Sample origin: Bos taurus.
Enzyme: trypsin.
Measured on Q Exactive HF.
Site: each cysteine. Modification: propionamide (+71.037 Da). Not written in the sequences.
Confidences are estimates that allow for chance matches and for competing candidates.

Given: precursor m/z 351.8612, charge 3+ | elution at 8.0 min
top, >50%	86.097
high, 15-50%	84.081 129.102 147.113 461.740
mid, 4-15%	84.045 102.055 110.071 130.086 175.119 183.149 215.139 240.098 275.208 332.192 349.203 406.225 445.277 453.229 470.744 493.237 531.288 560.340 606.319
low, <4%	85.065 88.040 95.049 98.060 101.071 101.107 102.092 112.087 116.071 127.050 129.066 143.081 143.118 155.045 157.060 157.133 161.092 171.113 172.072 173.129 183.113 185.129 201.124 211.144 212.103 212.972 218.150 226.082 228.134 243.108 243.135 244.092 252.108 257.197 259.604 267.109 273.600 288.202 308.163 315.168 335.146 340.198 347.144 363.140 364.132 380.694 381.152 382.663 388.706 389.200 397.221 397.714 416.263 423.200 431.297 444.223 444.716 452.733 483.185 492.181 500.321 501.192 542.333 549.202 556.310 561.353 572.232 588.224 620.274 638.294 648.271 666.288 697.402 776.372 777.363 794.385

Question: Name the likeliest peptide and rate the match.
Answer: IENHEGVKK (prob. 99%)

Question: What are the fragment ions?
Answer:
ion	m/z
y1	147.113
y2	275.208
y4	431.297
y5	560.340
y6	697.402
y6++	349.203
y7++	406.225
y8++	470.744
b2	243.135
y1-H2O	129.102
y1-NH3	130.086
y2-H2O	257.197
y5-H2O	542.333
y6-H2O++	340.198
y7-H2O++	397.221
y7-NH3++	397.714
y8-H2O++	461.740
a2	215.139
EN-H2O internal	226.082
EN internal	244.092
NH internal	252.108
HE internal	267.109
ENH-H2O internal	363.140
ENH internal	381.152
HEGV internal	423.200
imm. E-H2O	84.045
imm. K-NH3	84.081
imm. L/I	86.097
imm. K	101.107
imm. E	102.055
imm. H	110.071

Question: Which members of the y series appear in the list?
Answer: y1, y2, y4, y5, y6, y7 and y8.

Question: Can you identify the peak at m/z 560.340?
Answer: Peak at m/z 560.340, assigned y5: the last 5 residues (EGVKK), charge 1+.

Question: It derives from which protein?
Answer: Pyruvate kinase (PKLR, A0AAA9SCU3), residues 314 to 322.

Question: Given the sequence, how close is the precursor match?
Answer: Against the calculated m/z of 351.8611, the error is +0.3 ppm.